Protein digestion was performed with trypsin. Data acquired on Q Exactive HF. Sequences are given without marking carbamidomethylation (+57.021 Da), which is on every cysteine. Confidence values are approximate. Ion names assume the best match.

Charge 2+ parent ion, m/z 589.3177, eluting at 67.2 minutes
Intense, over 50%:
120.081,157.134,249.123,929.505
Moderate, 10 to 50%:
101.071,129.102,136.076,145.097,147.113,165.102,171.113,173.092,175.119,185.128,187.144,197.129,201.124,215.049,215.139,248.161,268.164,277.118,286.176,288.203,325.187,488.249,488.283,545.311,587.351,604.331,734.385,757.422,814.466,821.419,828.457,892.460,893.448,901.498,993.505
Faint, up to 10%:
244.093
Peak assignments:
175.119  y1 +R
288.203  y2 +L
488.283  y4 +AE
587.351  y5 +V
734.385  y6 +M[Oxidation]
821.419  y7 +S
892.460  y8 +A
993.505  y9 +T
185.128  b2 +AI
286.176  b3 +T
757.422  y7-CH4SO
828.457  y8-CH4SO
929.505  y9-CH4SO
488.249  y9-H2O^2+
268.164  b3-H2O
157.134  a2
Interpretation: AITASM[Oxidation]VAELR, 0.99
Mods: oxidation on M6
Calculated mass: 1176.6173 Da
Precursor mass error: +3.0 ppm
Bond coverage: 8 of 10
Neutral mass: 1176.621 Da
Order not fixed by the main ion series: A1-I2, A8-E9